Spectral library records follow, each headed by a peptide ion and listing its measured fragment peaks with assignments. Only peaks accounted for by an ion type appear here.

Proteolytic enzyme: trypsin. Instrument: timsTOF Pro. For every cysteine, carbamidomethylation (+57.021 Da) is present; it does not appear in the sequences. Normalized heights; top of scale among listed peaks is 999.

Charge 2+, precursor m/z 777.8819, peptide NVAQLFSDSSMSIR
```text
214.117, 54 (b2)
285.153, 95 (b3)
413.211, 228 (b4)
498.298, 63 (a5)
506.270, 38 (y4)
509.269, 79 (b5-NH3)
526.297, 297 (b5)
593.301, 86 (y5)
626.801, 60 (y11-H2O(2+))
656.333, 39 (b6-NH3)
673.366, 80 (b6)
680.338, 241 (y6)
795.361, 244 (y7)
882.395, 769 (y8)
1029.461, 999 (y9)
1142.546, 615 (y10)
1253.599, 80 (y11-NH3)
1270.608, 186 (y11)
1323.609, 111 (y12-H2O)
1341.640, 327 (y12)
```
P(correct): 0.99

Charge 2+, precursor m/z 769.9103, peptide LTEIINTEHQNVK
```text
231.094, 80 (internal-TE)
326.173, 38 (b3-H2O)
429.268, 61 (a4)
457.260, 153 (b4)
471.251, 42 (y4-NH3)
488.277, 58 (y4)
541.783, 65 (y9(2+))
598.320, 112 (y10(2+))
625.336, 129 (y5)
662.842, 109 (y11(2+))
704.855, 79 (y12-NH3(2+))
754.378, 48 (y6)
855.429, 249 (y7)
952.451, 86 (y8-NH3)
969.474, 436 (y8)
1082.556, 188 (y9)
1538.812, 999 (p)
```
P(correct): 0.99

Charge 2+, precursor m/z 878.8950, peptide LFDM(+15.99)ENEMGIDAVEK
```text
258.141, 67 (y2-H2O)
375.221, 103 (y3)
376.186, 115 (b3)
446.257, 103 (y4)
561.285, 352 (y5)
624.268, 75 (a5)
652.257, 74 (b5)
691.299, 68 (y12(2+))
731.391, 460 (y7)
739.800, 71 (y13-H2O(2+))
862.429, 298 (y8)
895.346, 138 (b7)
991.472, 165 (y9)
1026.393, 62 (b8)
1105.514, 282 (y10)
1432.617, 107 (y13-CH4SO)
1479.599, 135 (y13-NH3)
1496.614, 184 (y13)
1643.683, 113 (y14)
1756.770, 999 (p)
```
P(correct): 0.99